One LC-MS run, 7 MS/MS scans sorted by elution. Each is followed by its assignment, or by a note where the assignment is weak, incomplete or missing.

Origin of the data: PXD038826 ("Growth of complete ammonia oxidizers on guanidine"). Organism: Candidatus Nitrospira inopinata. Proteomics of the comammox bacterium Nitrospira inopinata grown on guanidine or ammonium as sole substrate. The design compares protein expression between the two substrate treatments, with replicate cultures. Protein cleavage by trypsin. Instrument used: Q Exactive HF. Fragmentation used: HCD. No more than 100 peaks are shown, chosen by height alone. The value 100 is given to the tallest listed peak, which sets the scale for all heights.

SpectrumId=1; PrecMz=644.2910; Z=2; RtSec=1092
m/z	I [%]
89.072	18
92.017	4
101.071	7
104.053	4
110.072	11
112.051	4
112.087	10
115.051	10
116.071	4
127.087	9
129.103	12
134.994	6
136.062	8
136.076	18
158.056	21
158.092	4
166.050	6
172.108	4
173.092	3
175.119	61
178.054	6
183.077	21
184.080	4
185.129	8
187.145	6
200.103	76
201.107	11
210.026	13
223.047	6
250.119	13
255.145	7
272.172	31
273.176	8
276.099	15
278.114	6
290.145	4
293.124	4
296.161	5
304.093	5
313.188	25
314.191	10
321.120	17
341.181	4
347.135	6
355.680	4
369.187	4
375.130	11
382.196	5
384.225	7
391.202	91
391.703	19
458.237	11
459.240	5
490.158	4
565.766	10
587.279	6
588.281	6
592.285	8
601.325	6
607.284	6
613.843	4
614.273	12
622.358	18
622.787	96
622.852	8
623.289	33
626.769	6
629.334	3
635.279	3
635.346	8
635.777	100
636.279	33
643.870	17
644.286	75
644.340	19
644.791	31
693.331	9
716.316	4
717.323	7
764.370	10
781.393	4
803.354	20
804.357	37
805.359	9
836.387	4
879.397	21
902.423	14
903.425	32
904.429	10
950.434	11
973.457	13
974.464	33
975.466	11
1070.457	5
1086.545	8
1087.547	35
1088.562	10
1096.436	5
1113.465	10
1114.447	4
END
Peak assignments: [(175.12, "y1"), (290.15, "y2"), (355.68, "y5 2+"), (781.39, "y6"), (391.20, "y6 2+"), (565.77, "y9 2+"), (158.06, "b1"), (321.12, "b2"), (1113.47, "b9"), (158.09, "y1-NH3"), (592.29, "y4-NH3"), (693.33, "y5-NH3"), (764.37, "y6-NH3"), (382.20, "y6-H2O 2+"), (879.40, "y7-NH3"), (950.43, "y8-NH3"), (304.09, "b2-NH3"), (375.13, "b3-NH3"), (490.16, "b4-NH3"), (1096.44, "b9-NH3"), (293.12, "a2"), (635.28, "precursor-H2O 2+"), (635.78, "precursor-NH3 2+"), (644.29, "precursor 2+"), (112.09, "R-NH3 immonium"), (136.08, "Y immonium"), (391.70, "y6 2+ isotope"), (636.28, "precursor-NH3 2+ isotope"), (644.79, "precursor 2+ isotope")]
Best hit: [Carbamyl]-NYADATYRDR - 0.60; alternatively something unlisted - 0.40

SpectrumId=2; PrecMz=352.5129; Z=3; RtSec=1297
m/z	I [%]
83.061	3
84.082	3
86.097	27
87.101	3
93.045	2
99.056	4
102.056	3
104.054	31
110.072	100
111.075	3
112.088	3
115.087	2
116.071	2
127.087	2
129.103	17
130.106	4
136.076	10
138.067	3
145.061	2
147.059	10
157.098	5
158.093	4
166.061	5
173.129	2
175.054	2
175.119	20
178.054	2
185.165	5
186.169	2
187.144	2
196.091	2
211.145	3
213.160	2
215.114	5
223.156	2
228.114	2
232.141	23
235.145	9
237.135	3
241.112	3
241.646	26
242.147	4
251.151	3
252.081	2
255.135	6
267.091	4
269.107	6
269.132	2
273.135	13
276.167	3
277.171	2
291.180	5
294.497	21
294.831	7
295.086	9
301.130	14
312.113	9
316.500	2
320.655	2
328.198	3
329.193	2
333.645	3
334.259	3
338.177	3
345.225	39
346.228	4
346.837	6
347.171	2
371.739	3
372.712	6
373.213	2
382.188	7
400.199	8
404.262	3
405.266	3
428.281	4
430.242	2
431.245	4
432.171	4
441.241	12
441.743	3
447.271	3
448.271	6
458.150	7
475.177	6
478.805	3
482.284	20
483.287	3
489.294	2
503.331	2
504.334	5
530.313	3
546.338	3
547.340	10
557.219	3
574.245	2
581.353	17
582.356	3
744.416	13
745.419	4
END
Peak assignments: [(175.12, "y1"), (232.14, "y2"), (345.23, "y3"), (482.28, "y4"), (241.65, "y4 2+"), (581.35, "y5"), (291.18, "y5 2+"), (744.42, "y6"), (372.71, "y6 2+"), (441.24, "y7 2+"), (294.50, "y7 3+"), (175.05, "b1"), (312.11, "b2"), (475.18, "b3"), (574.25, "b4"), (158.09, "y1-NH3"), (215.11, "y2-NH3"), (328.20, "y3-NH3"), (147.06, "a1"), (346.84, "precursor-NH3 3+"), (223.16, "int(HL-CO)"), (237.14, "int(VH)"), (251.15, "int(HL)"), (273.14, "int(HY-CO)"), (301.13, "int(HY)"), (400.20, "int(HYV)"), (86.10, "L/I immonium"), (104.05, "M immonium"), (110.07, "H immonium"), (112.09, "R-NH3 immonium"), (136.08, "Y immonium"), (87.10, "L/I immonium isotope"), (111.08, "H immonium isotope"), (242.15, "y4 2+ isotope"), (294.83, "y7 3+ isotope"), (346.23, "y3 isotope"), (347.17, "precursor-NH3 3+ isotope"), (373.21, "y6 2+ isotope"), (441.74, "y7 2+ isotope"), (483.29, "y4 isotope"), (582.36, "y5 isotope"), (745.42, "y6 isotope")]
Best hit: [Carbamyl]-MHYVHLGR - 0.90
Chemical formula: C46H70N16O11S | Theoretical neutral mass: 1054.5131 Da | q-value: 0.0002

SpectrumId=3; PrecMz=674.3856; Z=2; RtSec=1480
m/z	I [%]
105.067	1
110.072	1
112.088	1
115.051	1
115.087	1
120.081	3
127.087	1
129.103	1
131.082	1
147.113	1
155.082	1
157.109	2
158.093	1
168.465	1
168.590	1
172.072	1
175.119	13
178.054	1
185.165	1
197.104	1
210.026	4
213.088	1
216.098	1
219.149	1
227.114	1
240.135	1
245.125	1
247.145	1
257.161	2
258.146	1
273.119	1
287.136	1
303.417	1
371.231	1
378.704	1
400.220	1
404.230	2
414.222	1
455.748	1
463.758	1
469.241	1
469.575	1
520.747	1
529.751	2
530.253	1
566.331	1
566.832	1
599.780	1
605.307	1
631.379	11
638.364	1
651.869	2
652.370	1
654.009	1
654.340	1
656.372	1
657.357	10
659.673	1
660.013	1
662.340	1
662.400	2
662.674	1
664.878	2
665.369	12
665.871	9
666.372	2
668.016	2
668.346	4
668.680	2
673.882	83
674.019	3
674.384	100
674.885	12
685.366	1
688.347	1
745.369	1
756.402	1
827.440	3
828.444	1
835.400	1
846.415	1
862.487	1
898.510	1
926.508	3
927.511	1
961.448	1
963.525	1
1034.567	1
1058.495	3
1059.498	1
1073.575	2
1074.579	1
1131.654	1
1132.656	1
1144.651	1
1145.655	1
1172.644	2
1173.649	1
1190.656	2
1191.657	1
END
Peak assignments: [(175.12, "y1"), (662.40, "y6"), (862.49, "y8"), (963.53, "y9"), (1034.57, "y10"), (1190.66, "y12"), (685.37, "b7"), (756.40, "b8"), (378.70, "b8 2+"), (827.44, "b9"), (414.22, "b9 2+"), (926.51, "b10"), (463.76, "b10 2+"), (1073.58, "b11"), (1172.64, "b12"), (157.11, "y1-H2O"), (158.09, "y1-NH3"), (257.16, "y2-NH3"), (404.23, "y3-NH3"), (197.10, "b2-NH3"), (898.51, "a10"), (1144.65, "a12"), (664.88, "precursor-H2O 2+"), (665.37, "precursor-NH3 2+"), (673.88, "precursor 2+"), (112.09, "R-NH3 immonium"), (120.08, "F immonium"), (665.87, "precursor-NH3 2+ isotope"), (666.37, "precursor-NH3 2+ 2nd isotope"), (674.38, "precursor 2+ isotope"), (674.89, "precursor 2+ 2nd isotope"), (828.44, "b9 isotope"), (927.51, "b10 isotope"), (1074.58, "b11 isotope"), (1145.66, "a12 isotope"), (1173.65, "b12 isotope"), (1191.66, "y12 isotope")]
Best hit: RGVATAEAAVFVR with an M+1 precursor - 0.99
Chemical formula: C59H99N19O17 | Theoretical neutral mass: 1345.7466 Da | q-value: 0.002

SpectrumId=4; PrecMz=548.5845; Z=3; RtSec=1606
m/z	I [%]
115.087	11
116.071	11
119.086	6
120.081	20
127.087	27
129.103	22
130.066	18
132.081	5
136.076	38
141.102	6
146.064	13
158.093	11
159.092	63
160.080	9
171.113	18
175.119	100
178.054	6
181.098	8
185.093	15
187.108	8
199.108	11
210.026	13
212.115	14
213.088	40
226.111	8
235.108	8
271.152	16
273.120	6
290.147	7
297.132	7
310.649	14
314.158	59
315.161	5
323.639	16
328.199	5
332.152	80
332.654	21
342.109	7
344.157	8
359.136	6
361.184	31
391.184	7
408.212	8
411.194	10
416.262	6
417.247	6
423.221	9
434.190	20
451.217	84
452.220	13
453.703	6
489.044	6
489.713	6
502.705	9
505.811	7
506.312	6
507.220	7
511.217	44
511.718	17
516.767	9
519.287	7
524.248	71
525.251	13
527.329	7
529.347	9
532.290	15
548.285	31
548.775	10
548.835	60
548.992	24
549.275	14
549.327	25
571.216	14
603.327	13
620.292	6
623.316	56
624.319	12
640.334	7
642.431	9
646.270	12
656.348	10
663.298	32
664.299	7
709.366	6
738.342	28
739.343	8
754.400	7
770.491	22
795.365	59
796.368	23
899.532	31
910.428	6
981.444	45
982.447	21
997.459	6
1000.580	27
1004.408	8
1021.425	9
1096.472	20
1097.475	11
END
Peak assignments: [(175.12, "y1"), (290.15, "y2"), (361.18, "y3"), (181.10, "y3 2+"), (524.25, "y4"), (623.32, "y5"), (738.34, "y6"), (795.37, "y7"), (981.44, "y8"), (1096.47, "y9"), (314.16, "b2"), (451.22, "b3"), (226.11, "b3 2+"), (663.30, "b5"), (332.15, "b5 2+"), (453.70, "b7 2+"), (1021.43, "b8"), (511.22, "b8 2+"), (158.09, "y1-NH3"), (273.12, "y2-NH3"), (344.16, "y3-NH3"), (507.22, "y4-NH3"), (297.13, "b2-NH3"), (434.19, "b3-NH3"), (646.27, "b5-NH3"), (323.64, "b5-NH3 2+"), (1004.41, "b8-NH3"), (502.71, "b8-NH3 2+"), (423.22, "a3"), (185.09, "int(PD-CO)"), (213.09, "int(PD)"), (235.11, "int(YA)"), (359.14, "int(DWG)"), (571.22, "int(PDWGD)"), (136.08, "Y immonium"), (159.09, "W immonium"), (315.16, "b2 isotope"), (332.65, "b5 2+ isotope"), (452.22, "b3 isotope"), (511.72, "b8 2+ isotope"), (525.25, "y4 isotope"), (624.32, "y5 isotope"), (664.30, "b5 isotope"), (739.34, "y6 isotope"), (796.37, "y7 isotope"), (982.45, "y8 isotope"), (1097.48, "y9 isotope")]
Best hit: [Carbamyl]-NRHPDWGDVYADR - 0.90
Chemical formula: C70H98N24O23 | Theoretical neutral mass: 1642.7237 Da | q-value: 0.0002

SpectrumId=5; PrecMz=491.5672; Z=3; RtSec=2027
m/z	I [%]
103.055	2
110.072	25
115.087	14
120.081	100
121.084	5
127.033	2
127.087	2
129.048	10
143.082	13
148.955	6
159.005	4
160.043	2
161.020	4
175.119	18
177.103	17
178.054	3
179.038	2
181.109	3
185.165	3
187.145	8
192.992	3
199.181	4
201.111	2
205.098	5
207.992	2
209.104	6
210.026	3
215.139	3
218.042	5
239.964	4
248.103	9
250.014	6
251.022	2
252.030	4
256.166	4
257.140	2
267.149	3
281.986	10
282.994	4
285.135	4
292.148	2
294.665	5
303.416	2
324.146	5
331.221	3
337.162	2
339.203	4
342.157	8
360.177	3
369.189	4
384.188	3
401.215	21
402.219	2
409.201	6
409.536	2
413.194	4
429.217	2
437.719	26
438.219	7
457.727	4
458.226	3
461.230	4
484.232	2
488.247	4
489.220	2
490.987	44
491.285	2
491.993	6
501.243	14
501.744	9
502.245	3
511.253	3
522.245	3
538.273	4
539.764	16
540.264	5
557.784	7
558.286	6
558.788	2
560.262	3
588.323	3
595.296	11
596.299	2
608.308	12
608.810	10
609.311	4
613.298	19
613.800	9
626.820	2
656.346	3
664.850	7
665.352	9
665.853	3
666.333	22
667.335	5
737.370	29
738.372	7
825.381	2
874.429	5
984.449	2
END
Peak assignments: [(175.12, "y1"), (401.22, "y3"), (201.11, "y3 2+"), (538.27, "y4"), (595.30, "y5"), (666.33, "y6"), (737.37, "y7"), (369.19, "y7 2+"), (874.43, "y8"), (437.72, "y8 2+"), (511.25, "y9 2+"), (539.76, "y10 2+"), (360.18, "y10 3+"), (613.30, "y11 2+"), (409.20, "y11 3+"), (458.23, "y12 3+"), (248.10, "b2"), (384.19, "y3-NH3"), (115.09, "int(AA-CO)"), (143.08, "int(AA)"), (177.10, "int(FG-CO)"), (181.11, "int(HA-CO)"), (205.10, "int(FG)"), (209.10, "int(HA)"), (257.14, "int(FH-CO)"), (285.14, "int(FH)"), (337.16, "int(HAAG)"), (342.16, "int(GFH)"), (413.19, "int(GFHA)"), (110.07, "H immonium"), (120.08, "F immonium"), (121.08, "F immonium isotope"), (402.22, "y3 isotope"), (409.54, "y11 3+ isotope"), (438.22, "y8 2+ isotope"), (540.26, "y10 2+ isotope"), (596.30, "y5 isotope"), (613.80, "y11 2+ isotope"), (667.34, "y6 isotope"), (738.37, "y7 isotope")]
Best hit: [Carbamyl]-GFFGFHAAGHPER - 0.85; alternatively something unlisted - 0.15
Chemical formula: C68H89N21O17 | Theoretical neutral mass: 1471.6745 Da | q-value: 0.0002

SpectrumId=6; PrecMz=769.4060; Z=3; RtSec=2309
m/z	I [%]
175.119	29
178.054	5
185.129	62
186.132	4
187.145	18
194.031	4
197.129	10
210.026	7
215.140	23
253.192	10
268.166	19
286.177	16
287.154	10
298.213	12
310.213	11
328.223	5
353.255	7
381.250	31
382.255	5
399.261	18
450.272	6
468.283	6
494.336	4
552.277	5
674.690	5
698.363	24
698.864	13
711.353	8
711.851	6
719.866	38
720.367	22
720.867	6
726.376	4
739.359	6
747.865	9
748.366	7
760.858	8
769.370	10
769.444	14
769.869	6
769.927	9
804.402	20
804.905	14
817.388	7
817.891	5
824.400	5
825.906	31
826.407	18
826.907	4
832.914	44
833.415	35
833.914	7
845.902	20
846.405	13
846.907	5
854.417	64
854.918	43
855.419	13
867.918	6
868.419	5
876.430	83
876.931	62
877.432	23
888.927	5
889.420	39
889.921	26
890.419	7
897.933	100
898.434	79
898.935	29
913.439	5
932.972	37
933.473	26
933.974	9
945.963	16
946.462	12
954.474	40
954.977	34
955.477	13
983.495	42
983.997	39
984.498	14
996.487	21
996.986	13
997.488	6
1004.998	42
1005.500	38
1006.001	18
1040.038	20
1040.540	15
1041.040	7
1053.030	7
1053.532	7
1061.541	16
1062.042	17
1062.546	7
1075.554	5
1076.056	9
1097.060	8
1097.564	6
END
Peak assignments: [(175.12, "y1"), (719.87, "y11 2+"), (825.91, "y13 2+"), (854.42, "y14 2+"), (897.93, "y15 2+"), (954.47, "y16 2+"), (1005.00, "y17 2+"), (1061.54, "y18 2+"), (1097.06, "y19 2+"), (185.13, "b2"), (298.21, "b3"), (399.26, "b4"), (711.35, "y11-NH3 2+"), (817.39, "y13-NH3 2+"), (845.90, "y14-NH3 2+"), (888.93, "y15-H2O 2+"), (889.42, "y15-NH3 2+"), (945.96, "y16-NH3 2+"), (996.49, "y17-NH3 2+"), (1053.03, "y18-NH3 2+"), (381.25, "b4-H2O"), (494.34, "b5-H2O"), (187.15, "int(LT-CO)"), (197.13, "int(LT-H2O)"), (215.14, "int(LT)"), (268.17, "int(ALT-H2O)"), (286.18, "int(ALT)"), (310.21, "int(LTL-H2O)"), (328.22, "int(LTL)"), (186.13, "b2 isotope"), (382.26, "b4-H2O isotope"), (711.85, "y11-NH3 2+ isotope"), (720.37, "y11 2+ isotope"), (720.87, "y11 2+ 2nd isotope"), (817.89, "y13-NH3 2+ isotope"), (826.41, "y13 2+ isotope"), (826.91, "y13 2+ 2nd isotope"), (846.41, "y14-NH3 2+ isotope"), (846.91, "y14-NH3 2+ 2nd isotope"), (854.92, "y14 2+ isotope"), (855.42, "y14 2+ 2nd isotope"), (889.92, "y15-NH3 2+ isotope"), (890.42, "y15-NH3 2+ 2nd isotope"), (898.43, "y15 2+ isotope"), (898.94, "y15 2+ 2nd isotope"), (946.46, "y16-NH3 2+ isotope"), (954.98, "y16 2+ isotope"), (955.48, "y16 2+ 2nd isotope"), (996.99, "y17-NH3 2+ isotope"), (997.49, "y17-NH3 2+ 2nd isotope"), (1005.50, "y17 2+ isotope"), (1006.00, "y17 2+ 2nd isotope"), (1053.53, "y18-NH3 2+ isotope"), (1062.04, "y18 2+ isotope"), (1062.55, "y18 2+ 2nd isotope"), (1097.56, "y19 2+ isotope")]
Best hit: IALTLSGPDC[Carbamidomethyl]AAYREQITK[Carbamyl]R - 0.75; alternatively something unlisted - 0.25

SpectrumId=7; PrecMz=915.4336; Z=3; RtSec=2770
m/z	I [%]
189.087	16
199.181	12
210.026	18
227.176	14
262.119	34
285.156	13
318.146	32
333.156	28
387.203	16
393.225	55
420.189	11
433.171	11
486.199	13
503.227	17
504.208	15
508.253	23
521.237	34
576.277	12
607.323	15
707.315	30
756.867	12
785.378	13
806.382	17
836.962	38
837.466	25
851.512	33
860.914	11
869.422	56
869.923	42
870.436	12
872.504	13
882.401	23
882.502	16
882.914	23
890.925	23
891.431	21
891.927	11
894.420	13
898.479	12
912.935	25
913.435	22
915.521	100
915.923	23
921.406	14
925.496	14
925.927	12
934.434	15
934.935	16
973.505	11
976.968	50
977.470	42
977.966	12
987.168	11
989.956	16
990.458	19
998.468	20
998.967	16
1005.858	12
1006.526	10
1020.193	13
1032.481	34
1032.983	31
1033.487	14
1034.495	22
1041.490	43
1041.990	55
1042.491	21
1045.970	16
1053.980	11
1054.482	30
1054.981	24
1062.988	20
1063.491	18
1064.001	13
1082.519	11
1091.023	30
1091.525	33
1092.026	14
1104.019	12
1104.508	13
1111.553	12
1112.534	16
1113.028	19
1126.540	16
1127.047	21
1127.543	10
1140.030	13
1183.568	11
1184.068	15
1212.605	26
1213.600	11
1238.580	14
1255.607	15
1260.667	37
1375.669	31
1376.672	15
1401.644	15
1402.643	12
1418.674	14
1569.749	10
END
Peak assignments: no ion series assigned
Best hit: no reliable match